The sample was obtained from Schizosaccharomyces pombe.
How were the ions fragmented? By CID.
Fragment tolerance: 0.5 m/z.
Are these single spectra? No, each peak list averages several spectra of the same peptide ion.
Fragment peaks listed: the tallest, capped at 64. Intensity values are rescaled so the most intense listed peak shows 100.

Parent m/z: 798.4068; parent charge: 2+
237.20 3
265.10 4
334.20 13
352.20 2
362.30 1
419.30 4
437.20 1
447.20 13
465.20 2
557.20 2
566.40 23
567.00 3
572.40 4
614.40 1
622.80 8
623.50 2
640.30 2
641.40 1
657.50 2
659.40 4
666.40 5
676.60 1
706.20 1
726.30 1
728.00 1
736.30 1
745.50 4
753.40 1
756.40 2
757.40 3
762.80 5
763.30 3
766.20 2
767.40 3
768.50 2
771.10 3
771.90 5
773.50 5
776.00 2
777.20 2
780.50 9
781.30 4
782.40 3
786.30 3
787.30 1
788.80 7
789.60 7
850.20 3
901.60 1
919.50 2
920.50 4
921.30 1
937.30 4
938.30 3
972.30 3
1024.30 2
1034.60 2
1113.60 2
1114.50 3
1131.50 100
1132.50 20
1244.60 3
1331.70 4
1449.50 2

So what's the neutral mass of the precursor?
1594.799 Da, the result of (m/z minus 1.00728) times 2.

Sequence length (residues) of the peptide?
Residues: 14.

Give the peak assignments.
237.20,a2
265.10,b2
334.20,b3-H2O
352.20,b3
447.20,b4-H2O
465.20,b4
566.40,y10++
572.40,y5
622.80,y11++
666.40,y12++
773.50,y7
789.60,precursor-H2O++
1034.60,y9
1114.50,y10-NH3
1131.50,y10
1132.50,y10 iso1
1244.60,y11
1331.70,y12

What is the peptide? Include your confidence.
1. TYSIPNFNSPLSQK | confident